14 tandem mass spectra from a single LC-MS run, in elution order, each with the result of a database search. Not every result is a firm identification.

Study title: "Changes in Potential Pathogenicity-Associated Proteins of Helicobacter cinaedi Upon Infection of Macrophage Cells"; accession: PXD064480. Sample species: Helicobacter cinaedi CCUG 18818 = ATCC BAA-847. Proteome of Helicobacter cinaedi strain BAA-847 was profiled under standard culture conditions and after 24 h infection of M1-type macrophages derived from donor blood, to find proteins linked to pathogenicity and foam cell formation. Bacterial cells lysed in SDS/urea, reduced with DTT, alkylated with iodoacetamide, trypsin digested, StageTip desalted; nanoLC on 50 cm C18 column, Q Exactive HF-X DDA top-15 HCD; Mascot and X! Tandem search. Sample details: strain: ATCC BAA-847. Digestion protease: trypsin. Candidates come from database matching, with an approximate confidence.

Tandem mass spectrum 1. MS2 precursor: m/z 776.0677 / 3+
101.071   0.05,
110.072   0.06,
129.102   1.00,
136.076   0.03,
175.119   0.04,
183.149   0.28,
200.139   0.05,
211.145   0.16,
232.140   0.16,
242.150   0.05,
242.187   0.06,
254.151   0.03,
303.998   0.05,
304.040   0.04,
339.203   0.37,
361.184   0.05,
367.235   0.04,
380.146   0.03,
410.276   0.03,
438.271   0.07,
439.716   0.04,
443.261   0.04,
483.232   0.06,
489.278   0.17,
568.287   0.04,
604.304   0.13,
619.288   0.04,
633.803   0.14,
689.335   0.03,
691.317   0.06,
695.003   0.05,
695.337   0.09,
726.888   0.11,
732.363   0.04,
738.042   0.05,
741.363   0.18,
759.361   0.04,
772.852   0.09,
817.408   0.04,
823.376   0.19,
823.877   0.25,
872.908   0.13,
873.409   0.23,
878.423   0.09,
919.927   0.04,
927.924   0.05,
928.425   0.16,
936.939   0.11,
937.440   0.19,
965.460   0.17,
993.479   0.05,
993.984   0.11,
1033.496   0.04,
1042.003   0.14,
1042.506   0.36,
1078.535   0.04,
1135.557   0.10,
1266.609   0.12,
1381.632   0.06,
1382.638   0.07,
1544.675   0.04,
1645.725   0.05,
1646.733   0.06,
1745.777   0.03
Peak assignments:
175.119 y1
232.140 y2
361.184 y3
489.278 y4
604.304 y5
741.363 y6
878.423 y7
439.716 y7^2+
965.460 y8
483.232 y8^2+
1078.535 y9
1135.557 y10
568.287 y10^2+
1266.609 y11
633.803 y11^2+
1381.632 y12
691.317 y12^2+
1544.675 y13
772.852 y13^2+
1645.725 y14
823.376 y14^2+
872.908 y15^2+
936.939 y16^2+
993.479 y17^2+
1042.003 y18^2+
695.003 y18^3+
242.187 b2
927.924 y16-H2O^2+
928.425 y16-NH3^2+
1033.496 y18-NH3^2+
183.149 internal PL-CO
211.145 internal PL
242.150 internal LQ
339.203 internal PLQ
380.146 internal TYD
438.271 internal PLQV
101.071 imm. Q
110.072 imm. H
136.076 imm. Y
695.337 y18^3+ iso1
823.877 y14^2+ iso1
873.409 y15^2+ iso1
937.440 y16^2+ iso1
993.984 y17^2+ iso1
1042.506 y18^2+ iso1
1382.638 y12 iso1
1646.733 y14 iso1
Suggested sequence: IKPLQVTYDMGISHHDKEGR at M+2
Match probability: 99%

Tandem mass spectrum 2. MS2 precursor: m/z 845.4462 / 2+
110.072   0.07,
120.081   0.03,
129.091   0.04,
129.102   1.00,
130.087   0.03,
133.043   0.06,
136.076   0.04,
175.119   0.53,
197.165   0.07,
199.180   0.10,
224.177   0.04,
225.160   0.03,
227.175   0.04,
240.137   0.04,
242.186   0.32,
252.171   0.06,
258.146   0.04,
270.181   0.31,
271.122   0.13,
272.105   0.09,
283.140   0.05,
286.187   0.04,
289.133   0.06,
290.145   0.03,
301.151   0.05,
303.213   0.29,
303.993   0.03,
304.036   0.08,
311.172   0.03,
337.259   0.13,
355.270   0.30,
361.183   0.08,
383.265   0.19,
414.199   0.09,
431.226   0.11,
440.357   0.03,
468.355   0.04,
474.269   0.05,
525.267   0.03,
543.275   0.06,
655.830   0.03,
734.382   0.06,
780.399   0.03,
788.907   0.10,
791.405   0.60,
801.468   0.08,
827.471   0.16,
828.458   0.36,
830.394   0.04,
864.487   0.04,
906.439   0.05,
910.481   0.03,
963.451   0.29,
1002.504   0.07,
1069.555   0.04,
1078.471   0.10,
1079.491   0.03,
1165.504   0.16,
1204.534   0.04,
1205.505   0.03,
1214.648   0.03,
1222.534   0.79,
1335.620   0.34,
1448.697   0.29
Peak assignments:
175.119 y1
290.145 y2
361.183 y3
474.269 y4
734.382 y6
791.405 y7
906.439 y8
963.451 y9
1078.471 y10
1165.504 y11
1222.534 y12
1335.620 y13
1448.697 y14
788.907 y15^2+
242.186 b2
355.270 b3
468.355 b4
1204.534 y12-H2O
1205.505 y12-NH3
224.177 b2-H2O
225.160 b2-NH3
337.259 b3-H2O
440.357 a4
199.180 internal LI-CO
227.175 internal LI
240.137 internal IGS-H2O
258.146 internal IGS
431.226 internal GPYL
136.076 imm. Y
Suggested sequence: IKLIGSN(deam)GDGPYLADR
Match probability: 99%

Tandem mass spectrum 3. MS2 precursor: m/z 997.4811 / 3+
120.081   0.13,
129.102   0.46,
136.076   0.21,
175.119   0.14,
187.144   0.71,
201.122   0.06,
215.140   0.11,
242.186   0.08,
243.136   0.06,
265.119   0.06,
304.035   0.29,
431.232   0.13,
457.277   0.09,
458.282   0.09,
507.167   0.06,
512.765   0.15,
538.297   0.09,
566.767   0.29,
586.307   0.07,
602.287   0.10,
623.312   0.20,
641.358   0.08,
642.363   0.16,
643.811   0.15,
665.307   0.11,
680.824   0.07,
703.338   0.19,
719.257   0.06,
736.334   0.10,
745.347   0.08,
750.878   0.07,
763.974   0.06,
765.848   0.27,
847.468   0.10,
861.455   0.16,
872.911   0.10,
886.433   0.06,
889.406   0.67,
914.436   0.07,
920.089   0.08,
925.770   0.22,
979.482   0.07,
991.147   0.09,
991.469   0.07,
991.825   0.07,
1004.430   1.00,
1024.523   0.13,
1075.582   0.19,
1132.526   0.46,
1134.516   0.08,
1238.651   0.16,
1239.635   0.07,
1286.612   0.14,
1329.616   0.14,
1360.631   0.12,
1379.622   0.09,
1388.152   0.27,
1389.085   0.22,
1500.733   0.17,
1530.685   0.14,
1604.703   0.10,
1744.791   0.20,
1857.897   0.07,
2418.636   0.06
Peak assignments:
175.119 y1
602.287 y4
703.338 y5
889.406 y7
1004.430 y8
1132.526 y9
566.767 y9^2+
623.312 y10^2+
1360.631 y11
680.824 y11^2+
745.347 y12^2+
1604.703 y13
1388.152 y22^2+
925.770 y22^3+
215.140 b2
847.468 b7
1075.582 b9
538.297 b9^2+
1238.651 b10
1500.733 b12
750.878 b12^2+
1744.791 b14
872.911 b14^2+
1857.897 b15
736.334 y12-H2O^2+
1379.622 y22-NH3^2+
431.232 b4-H2O
187.144 a2
991.147 p-H2O^3+
991.469 p-NH3^3+
242.186 internal LK
243.136 internal LE
265.119 internal TY
507.167 internal FDED
120.081 imm. F
136.076 imm. Y
Suggested sequence: TIPHRLEVEYFDEDLKDGETYTYR at M+1
Match probability: 99%

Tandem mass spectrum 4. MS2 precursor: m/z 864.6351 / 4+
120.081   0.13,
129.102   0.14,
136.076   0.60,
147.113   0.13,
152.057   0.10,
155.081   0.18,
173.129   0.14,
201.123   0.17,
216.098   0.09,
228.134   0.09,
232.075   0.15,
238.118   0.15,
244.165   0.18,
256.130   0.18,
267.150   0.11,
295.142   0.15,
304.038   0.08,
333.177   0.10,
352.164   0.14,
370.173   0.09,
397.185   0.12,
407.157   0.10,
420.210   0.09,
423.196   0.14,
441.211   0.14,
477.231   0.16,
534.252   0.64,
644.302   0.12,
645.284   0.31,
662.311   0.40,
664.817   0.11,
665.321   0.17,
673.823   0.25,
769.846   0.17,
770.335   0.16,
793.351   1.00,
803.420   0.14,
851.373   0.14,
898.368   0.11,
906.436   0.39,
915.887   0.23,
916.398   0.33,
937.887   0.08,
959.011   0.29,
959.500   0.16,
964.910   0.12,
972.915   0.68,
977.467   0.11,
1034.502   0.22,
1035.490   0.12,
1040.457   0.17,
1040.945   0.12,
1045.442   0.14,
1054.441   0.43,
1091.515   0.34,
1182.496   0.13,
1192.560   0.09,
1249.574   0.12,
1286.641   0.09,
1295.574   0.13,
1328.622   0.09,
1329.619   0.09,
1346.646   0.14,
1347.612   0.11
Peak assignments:
147.113 y1
333.177 y3
420.210 y4
477.231 y5
534.252 y6
662.311 y7
793.351 y8
397.185 y8^2+
906.436 y9
977.467 y10
1034.502 y11
1091.515 y12
1192.560 y13
1249.574 y14
1346.646 y15
673.823 y15^2+
232.075 b2
898.368 b8
1045.442 b9
1182.496 b10
1295.574 b11
769.846 b13^2+
851.373 b14^2+
915.887 b15^2+
972.915 b16^2+
1054.441 b17^2+
129.102 y1-H2O
644.302 y7-H2O
645.284 y7-NH3
1328.622 y15-H2O
1329.619 y15-NH3
664.817 y15-H2O^2+
155.081 internal PG
216.098 internal GTG
238.118 internal PGT-H2O
256.130 internal PGT
370.173 internal PGTGG
407.157 internal QDY
441.211 internal PGTGGA
120.081 imm. F
136.076 imm. Y
665.321 y15-H2O^2+ iso1
Suggested sequence: AC(cam)ESEALHFHIQDYENYPGTGGAIMQGGSGEK at M+2
Match probability: 99%

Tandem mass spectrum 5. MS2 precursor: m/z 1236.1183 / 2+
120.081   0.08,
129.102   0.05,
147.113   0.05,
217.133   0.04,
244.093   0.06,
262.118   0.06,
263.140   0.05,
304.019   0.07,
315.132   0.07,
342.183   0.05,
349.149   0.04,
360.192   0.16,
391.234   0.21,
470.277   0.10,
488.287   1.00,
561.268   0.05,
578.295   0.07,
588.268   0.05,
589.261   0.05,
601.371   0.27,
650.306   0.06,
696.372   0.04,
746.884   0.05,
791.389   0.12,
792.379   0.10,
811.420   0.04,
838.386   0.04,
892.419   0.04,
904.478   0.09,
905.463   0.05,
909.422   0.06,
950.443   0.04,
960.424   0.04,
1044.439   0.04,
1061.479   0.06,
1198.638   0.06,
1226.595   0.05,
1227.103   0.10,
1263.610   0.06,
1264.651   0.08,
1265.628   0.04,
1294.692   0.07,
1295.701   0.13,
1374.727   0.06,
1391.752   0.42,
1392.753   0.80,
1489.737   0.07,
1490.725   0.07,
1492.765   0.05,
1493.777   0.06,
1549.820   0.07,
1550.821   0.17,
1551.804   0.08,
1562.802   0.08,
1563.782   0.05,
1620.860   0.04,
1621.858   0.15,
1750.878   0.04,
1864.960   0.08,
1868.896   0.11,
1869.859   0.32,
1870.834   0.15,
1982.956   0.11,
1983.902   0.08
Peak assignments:
147.113 y1
391.234 y3
488.287 y4
601.371 y5
1294.692 y11
1391.752 y12
696.372 y12^2+
1549.820 y14
1620.860 y15
262.118 b2
349.149 b3
1869.859 b18
129.102 y1-H2O
470.277 y4-H2O
1374.727 y12-NH3
589.261 b6-NH3
1226.595 p-H2O^2+
1227.103 p-NH3^2+
342.183 internal PPF
120.081 imm. F
1295.701 y11 iso1
1392.753 y12 iso1
1550.821 y14 iso1
1621.858 y15 iso1
Suggested sequence: FNSSGIN(deam)EAGTPPPRPMDIPPFK at M+1
Match probability: 60%
Could also be: FNSSGINEAGTPPPRPMDIPPFK at M+2 (confidence 30%)

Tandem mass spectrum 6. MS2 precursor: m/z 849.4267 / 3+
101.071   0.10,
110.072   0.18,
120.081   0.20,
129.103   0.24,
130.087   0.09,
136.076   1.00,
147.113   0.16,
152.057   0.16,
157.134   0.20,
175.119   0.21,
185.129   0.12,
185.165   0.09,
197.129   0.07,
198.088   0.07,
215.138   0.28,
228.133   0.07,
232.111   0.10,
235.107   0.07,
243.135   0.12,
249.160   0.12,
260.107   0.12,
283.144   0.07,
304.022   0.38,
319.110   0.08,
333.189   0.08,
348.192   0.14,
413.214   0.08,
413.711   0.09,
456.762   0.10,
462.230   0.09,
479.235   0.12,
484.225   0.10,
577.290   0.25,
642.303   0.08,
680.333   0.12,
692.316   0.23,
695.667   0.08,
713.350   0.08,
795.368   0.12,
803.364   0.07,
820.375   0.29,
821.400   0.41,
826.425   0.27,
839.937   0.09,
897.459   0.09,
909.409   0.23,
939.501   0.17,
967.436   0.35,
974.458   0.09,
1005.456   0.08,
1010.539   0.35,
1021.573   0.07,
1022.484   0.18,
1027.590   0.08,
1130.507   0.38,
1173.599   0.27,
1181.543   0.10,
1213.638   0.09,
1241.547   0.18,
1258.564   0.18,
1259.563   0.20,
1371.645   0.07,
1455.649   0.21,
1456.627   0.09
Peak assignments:
175.119 y1
577.290 y4
692.316 y5
820.375 y6
967.436 y7
484.225 y7^2+
1130.507 y8
1258.564 y9
1371.645 y10
185.129 b2
348.192 b3
826.425 b7
413.711 b7^2+
939.501 b8
1010.539 b9
1173.599 b10
1241.547 y9-NH3
157.134 a2
228.133 internal NI
235.107 internal AY
413.214 internal NNIA
479.235 internal IHNN
101.071 imm. Q
110.072 imm. H
120.081 imm. F
136.076 imm. Y
1259.563 y9 iso1
Suggested sequence: AIYIHNNIAYLQYFQDC(cam)NKR at M+2
Match probability: 99%

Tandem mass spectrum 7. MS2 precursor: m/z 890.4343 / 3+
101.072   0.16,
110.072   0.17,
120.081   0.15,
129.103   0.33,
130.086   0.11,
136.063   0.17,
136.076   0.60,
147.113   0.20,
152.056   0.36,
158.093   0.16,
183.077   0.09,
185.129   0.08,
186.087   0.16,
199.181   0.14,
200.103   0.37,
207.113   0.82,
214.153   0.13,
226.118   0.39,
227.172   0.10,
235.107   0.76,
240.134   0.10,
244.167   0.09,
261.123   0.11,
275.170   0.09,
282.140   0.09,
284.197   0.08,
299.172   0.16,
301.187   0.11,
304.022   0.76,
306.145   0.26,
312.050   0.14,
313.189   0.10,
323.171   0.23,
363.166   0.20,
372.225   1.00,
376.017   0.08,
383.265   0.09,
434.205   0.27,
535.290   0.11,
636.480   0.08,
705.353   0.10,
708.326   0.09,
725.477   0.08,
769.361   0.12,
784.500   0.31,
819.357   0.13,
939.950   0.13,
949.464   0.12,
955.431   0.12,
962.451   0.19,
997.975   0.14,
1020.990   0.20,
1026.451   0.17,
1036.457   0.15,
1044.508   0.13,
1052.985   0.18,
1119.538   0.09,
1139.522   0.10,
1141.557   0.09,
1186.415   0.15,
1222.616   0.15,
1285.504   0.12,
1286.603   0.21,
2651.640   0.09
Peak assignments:
147.113 y1
275.170 y2
372.225 y3
535.290 y4
769.361 y6
955.431 y8
1026.451 y9
1139.522 y10
1286.603 y11
939.950 y17^2+
235.107 b2
306.145 b3
434.205 b4
129.103 y1-H2O
130.086 y1-NH3
705.353 y6-CH4SO
1222.616 y11-CH4SO
207.113 a2
185.129 internal IA
200.103 internal AQ
226.118 internal PQ
261.123 internal YP
313.189 internal AQI
363.166 internal YAQ
101.072 imm. Q
110.072 imm. H
120.081 imm. F
136.076 imm. Y
Suggested sequence: AYAQIQNGSPTHLFIAADM(ox)SYPQK at M+2
Match probability: 60%
Could also be: AYAQIQN(deam)GSPTHLFIAADM(ox)SYPQK at M+1 (confidence 35%)

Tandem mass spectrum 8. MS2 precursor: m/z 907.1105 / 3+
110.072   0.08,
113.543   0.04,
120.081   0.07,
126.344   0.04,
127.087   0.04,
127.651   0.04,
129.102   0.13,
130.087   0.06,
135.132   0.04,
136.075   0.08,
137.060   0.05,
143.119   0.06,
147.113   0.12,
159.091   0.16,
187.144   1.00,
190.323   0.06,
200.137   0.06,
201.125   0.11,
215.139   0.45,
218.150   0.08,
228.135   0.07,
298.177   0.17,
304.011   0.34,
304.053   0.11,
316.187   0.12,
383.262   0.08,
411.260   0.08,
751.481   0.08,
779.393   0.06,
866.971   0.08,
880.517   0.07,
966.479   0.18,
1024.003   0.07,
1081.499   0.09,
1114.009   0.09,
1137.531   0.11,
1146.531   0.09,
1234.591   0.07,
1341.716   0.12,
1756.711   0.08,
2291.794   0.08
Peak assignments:
147.113 y1
218.150 y2
751.481 y7
880.517 y8
1341.716 y12
779.393 y14^2+
966.479 y18^2+
1024.003 y19^2+
1081.499 y20^2+
215.139 b2
316.187 b3
129.102 y1-H2O
130.087 y1-NH3
200.137 y2-H2O
201.125 y2-NH3
1137.531 y21-NH3^2+
298.177 b3-H2O
411.260 b4-H2O
187.144 a2
228.135 internal GIG
110.072 imm. H
Suggested sequence: TLTIEDN(deam)GIGM(ox)SESDMKEHLGIIAK
Match probability: 90%

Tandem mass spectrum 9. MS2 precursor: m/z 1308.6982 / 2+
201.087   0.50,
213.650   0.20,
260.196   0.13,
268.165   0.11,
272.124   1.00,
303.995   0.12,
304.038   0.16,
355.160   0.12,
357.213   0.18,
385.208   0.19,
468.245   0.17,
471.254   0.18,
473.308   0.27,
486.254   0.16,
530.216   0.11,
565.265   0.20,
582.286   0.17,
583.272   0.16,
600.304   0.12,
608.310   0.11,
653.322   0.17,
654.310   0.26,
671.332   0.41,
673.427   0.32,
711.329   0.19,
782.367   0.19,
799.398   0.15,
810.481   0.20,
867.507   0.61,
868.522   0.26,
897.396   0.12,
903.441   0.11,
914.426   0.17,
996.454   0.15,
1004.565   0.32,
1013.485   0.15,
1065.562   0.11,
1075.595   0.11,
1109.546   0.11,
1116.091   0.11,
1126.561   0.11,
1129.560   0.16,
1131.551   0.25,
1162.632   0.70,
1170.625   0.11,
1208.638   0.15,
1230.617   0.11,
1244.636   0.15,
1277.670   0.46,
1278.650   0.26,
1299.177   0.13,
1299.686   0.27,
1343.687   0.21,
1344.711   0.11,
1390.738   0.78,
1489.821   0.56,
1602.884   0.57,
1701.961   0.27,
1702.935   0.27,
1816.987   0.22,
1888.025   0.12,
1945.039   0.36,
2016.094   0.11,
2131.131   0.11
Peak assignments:
260.196 y2
473.308 y4
673.427 y6
810.481 y7
867.507 y8
1004.565 y9
1075.595 y10
1162.632 y11
1277.670 y12
1390.738 y13
1489.821 y14
1602.884 y15
1701.961 y16
1816.987 y17
1888.025 y18
1945.039 y19
2016.094 y20
1065.562 y21^2+
1116.091 y22^2+
201.087 b2
272.124 b3
385.208 b4
486.254 b5
600.304 b6
671.332 b7
799.398 b9
914.426 b10
1013.485 b11
1126.561 b12
903.441 b19^2+
468.245 b5-H2O
582.286 b6-H2O
583.272 b6-NH3
653.322 b7-H2O
654.310 b7-NH3
711.329 b8-NH3
782.367 b9-NH3
897.396 b10-NH3
996.454 b11-NH3
1109.546 b12-NH3
1208.638 b13-NH3
357.213 a4
1299.177 p-H2O^2+
1299.686 p-NH3^2+
Suggested sequence: AEALTNAGADVLVLDSAHGHSINVLK at M+1
Match probability: 99%

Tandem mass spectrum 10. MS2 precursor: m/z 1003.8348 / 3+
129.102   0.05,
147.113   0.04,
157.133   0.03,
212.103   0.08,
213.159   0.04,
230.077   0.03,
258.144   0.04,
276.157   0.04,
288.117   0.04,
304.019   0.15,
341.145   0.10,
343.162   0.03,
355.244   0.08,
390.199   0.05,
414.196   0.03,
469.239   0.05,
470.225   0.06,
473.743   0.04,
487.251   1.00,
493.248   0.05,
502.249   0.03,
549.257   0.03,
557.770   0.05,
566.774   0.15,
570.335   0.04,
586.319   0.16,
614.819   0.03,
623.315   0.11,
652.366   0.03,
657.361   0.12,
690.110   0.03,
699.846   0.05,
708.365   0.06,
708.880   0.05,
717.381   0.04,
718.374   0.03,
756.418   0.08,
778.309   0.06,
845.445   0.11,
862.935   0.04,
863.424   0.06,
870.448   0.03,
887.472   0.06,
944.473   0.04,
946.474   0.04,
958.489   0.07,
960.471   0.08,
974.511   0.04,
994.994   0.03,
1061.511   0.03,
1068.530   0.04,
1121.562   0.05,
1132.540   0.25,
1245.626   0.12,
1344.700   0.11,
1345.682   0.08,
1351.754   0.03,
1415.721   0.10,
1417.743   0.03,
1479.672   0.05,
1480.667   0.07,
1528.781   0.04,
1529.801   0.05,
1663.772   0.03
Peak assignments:
147.113 y1
276.157 y2
390.199 y3
487.251 y4
586.319 y5
657.361 y6
756.418 y7
887.472 y8
958.489 y9
1121.562 y10
1479.672 y13
1663.772 y15
355.244 b3
570.335 b6
717.381 b7
845.445 b8
946.474 b9
473.743 b9^2+
502.249 b10^2+
1132.540 b11
566.774 b11^2+
1245.626 b12
623.315 b12^2+
1344.700 b13
1415.721 b14
708.365 b14^2+
129.102 y1-H2O
258.144 y2-H2O
469.239 y4-H2O
470.225 y4-NH3
870.448 y8-NH3
493.248 b10-H2O^2+
557.770 b11-H2O^2+
699.846 b14-NH3^2+
212.103 internal PN
213.159 internal IV
230.077 internal ND
288.117 internal TGE
341.145 internal PNE
343.162 internal IND
414.196 internal AIND
1480.667 y13 iso1
Suggested sequence: RVVSGAM(ox)QTGEIVAINDEYAMVAVPNEK at M+2
Match probability: 85%
Could also be: RVVSGAM(ox)QTGEIVAIN(deam)DEYAMVAVPNEK at M+1 (confidence 10%)

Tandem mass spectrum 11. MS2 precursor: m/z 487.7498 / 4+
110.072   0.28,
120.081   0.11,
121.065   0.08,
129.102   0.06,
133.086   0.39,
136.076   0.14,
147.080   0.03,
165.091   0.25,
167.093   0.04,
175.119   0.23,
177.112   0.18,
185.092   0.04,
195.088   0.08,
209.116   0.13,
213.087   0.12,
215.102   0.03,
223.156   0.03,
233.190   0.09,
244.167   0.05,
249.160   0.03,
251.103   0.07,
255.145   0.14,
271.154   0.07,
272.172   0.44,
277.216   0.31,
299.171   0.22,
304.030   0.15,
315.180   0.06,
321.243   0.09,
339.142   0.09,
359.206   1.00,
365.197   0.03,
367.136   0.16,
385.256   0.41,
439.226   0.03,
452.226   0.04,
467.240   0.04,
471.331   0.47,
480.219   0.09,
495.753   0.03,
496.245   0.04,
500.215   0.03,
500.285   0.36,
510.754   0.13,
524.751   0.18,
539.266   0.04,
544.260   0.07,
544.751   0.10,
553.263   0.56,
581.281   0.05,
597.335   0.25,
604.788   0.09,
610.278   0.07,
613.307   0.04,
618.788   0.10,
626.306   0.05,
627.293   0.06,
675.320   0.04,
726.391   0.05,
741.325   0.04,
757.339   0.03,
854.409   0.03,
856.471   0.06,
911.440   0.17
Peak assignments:
175.119 y1
272.172 y2
385.256 y3
500.285 y4
597.335 y5
299.171 y5^2+
367.136 b4
480.219 b5
627.293 b6
741.325 b7
854.409 b8
911.440 b9
524.751 b10^2+
553.263 b11^2+
618.788 b12^2+
675.320 b13^2+
255.145 y2-NH3
544.260 b11-H2O^2+
544.751 b11-NH3^2+
339.142 a4
452.226 a5
167.093 internal GH-CO
185.092 internal PD-CO
195.088 internal GH
213.087 internal PD
110.072 imm. H
120.081 imm. F
Suggested sequence: DGGHIFNLGHGMLPDLPR at M+2
Match probability: 99%

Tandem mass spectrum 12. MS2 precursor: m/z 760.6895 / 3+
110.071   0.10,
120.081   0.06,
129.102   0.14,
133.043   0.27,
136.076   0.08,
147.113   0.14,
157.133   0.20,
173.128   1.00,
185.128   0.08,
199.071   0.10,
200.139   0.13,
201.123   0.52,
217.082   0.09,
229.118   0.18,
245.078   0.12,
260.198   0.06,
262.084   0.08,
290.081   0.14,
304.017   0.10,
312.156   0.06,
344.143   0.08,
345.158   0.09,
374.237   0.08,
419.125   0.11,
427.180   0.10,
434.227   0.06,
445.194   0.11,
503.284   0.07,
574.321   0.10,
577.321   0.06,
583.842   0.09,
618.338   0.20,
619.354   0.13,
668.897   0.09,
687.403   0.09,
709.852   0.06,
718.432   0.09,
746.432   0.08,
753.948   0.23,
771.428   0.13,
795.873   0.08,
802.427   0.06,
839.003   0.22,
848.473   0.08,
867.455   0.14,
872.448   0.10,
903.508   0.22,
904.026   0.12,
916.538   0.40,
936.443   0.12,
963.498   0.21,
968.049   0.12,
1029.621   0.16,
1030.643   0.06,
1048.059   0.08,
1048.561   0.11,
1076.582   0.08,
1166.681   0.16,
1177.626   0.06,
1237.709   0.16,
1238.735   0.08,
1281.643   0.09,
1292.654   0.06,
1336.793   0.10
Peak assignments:
147.113 y1
260.198 y2
374.237 y3
503.284 y4
574.321 y5
687.403 y6
802.427 y7
1281.643 y11
709.852 y12^2+
795.873 y14^2+
201.123 b2
445.194 b4
129.102 y1-H2O
312.156 b3-H2O
427.180 b4-H2O
173.128 a2
110.071 imm. H
136.076 imm. Y
Suggested sequence: SIEDMLN(deam)GHSYQTDIAENLK at M+1
Match probability: 90%

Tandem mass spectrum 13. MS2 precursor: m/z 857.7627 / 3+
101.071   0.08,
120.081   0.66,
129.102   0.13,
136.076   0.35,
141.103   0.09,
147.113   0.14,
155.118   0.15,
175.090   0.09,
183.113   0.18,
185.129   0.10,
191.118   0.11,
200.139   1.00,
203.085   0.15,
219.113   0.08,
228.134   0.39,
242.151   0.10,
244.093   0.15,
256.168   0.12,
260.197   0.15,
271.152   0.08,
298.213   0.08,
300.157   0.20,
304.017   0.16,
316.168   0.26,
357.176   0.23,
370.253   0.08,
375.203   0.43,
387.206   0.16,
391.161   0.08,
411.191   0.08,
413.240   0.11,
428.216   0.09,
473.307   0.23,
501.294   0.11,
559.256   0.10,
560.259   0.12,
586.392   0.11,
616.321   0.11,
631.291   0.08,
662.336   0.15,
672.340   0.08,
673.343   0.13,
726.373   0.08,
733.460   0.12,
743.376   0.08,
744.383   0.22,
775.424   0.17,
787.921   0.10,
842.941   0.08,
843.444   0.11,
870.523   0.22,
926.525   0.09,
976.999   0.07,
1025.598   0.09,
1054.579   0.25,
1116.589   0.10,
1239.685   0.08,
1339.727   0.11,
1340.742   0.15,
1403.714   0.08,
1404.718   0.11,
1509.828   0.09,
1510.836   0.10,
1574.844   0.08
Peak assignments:
147.113 y1
260.197 y2
473.307 y5
586.392 y6
733.460 y7
870.523 y8
976.999 y18^2+
228.134 b2
375.203 b3
129.102 y1-H2O
842.941 y16-H2O^2+
200.139 a2
185.129 internal AL
191.118 internal FA-CO
219.113 internal FA
244.093 internal AGD
300.157 internal Q(deam)GL
391.161 internal FAGD
120.081 imm. F
136.076 imm. Y
843.444 y16-H2O^2+ iso1
Suggested sequence: NLFAGDSYQ(deam)GLSDM(ox)ALHFLGGVLK at M+1
Match probability: 45%
Could also be: NLFAGDSYQGLSDM(ox)ALHFLGGVLK at M+2 (confidence 45%)

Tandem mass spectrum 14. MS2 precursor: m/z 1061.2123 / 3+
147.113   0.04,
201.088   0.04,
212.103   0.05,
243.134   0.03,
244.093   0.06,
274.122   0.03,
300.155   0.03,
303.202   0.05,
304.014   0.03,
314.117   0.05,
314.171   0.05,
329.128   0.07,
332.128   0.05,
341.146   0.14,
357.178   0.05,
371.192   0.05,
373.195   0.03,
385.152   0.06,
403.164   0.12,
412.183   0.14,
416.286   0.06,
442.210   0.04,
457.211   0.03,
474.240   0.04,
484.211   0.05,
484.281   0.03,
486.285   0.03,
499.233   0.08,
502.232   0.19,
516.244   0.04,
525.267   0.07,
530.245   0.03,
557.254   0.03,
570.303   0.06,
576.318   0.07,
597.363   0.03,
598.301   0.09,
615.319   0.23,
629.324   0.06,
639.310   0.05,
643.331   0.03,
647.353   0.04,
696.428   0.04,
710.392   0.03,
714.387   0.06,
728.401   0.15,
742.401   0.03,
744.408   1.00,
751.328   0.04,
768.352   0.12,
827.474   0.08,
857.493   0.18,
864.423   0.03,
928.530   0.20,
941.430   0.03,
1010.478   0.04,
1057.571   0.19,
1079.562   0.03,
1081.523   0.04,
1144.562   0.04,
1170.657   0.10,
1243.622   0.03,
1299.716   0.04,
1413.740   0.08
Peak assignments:
147.113 y1
303.202 y3
416.286 y4
576.318 y5
647.353 y6
744.408 y7
857.493 y8
928.530 y9
1057.571 y10
1170.657 y11
1413.740 y13
201.088 b2
332.128 b3
403.164 b4
502.232 b5
615.319 b6
728.401 b7
827.474 b8
1144.562 b11
1243.622 b12
314.117 b3-H2O
385.152 b4-H2O
710.392 b7-H2O
474.240 a5
212.103 internal PN
243.134 internal EL
244.093 internal NE
274.122 internal C(cam)L
314.171 internal EAI
329.128 internal PAC(cam)
341.146 internal PNE
357.178 internal INE
412.183 internal PNEA
442.210 internal IPAC(cam)
499.233 internal PAC(cam)LG
525.267 internal PNEAI
598.301 internal PAC(cam)LGV
639.310 internal PNEAIN
Suggested sequence: EAMAVILVDSDVPNEAINELEAIPAC(cam)LGVK at M+1
Match probability: 98%